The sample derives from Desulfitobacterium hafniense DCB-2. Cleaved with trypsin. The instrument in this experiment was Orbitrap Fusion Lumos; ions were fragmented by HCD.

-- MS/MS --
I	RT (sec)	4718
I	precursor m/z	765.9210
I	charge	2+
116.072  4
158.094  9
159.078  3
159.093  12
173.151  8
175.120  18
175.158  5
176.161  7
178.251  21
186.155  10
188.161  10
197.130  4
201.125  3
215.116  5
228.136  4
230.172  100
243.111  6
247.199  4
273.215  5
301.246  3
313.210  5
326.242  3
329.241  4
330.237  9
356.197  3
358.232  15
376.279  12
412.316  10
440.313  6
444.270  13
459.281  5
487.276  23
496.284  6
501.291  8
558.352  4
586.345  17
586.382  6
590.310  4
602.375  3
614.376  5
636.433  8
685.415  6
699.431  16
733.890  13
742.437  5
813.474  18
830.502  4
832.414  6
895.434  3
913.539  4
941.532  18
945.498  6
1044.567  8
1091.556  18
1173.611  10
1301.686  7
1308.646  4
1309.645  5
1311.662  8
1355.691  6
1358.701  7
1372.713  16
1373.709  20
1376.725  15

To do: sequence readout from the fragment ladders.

Precursor m/z = 765.9210, charge = 2+, neutral mass = 1529.827 Da.

y series, read from the C-terminus, starting from water plus a proton (19.018):
y1 175.120: +156.102 = R
y(n) 590.310: +415.190 = a gap of unknown composition
y(n) 832.414: +242.104 = a gap that may be N + Q (this step gives no order)
y(n) 945.498: +113.084 = L/I
y(n) 1044.567: +99.069 = V
y(n) 1173.611: +129.044 = E
Between the last y ion and the whole peptide (MH+): 357.22 = Q with the terminal +229.16

b series, N-terminal end first, starting from the mass of a proton (1.007):
b1 358.232: +357.225 = Q with the terminal +229.16
b2 487.276: +129.044 = E
b3 586.345: +99.069 = V
b4 699.431: +113.086 = L/I
b5 813.474: +114.043 = N
b6 941.532: +128.058 = Q

The steps fix (tmt)-QEVLNQ<415.190>R, where a mass stands for residues that they leave open. Any L could be I.

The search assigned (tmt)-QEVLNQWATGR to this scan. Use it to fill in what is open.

WATG weighs 415.186, for the gap of 415.190.
The peptide's calculated mass is 1529.815 Da.

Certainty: 0.99
Peak identities: tag ion 230.172 | b2 487.276 | b5 813.474 | y1 175.120 | b6 941.532 | b3 586.345 | b4 699.431 | b1 358.232 | imm(W) 159.093 | y10 1173.611 | y1-NH3 158.094 | a1 330.237 | y9 1044.567 | y7 832.414 | y8 945.498 | a2 459.281 | y2-NH3 215.116 | a3 558.352 | y5 590.310 | a6 913.539 | int LNQ 356.197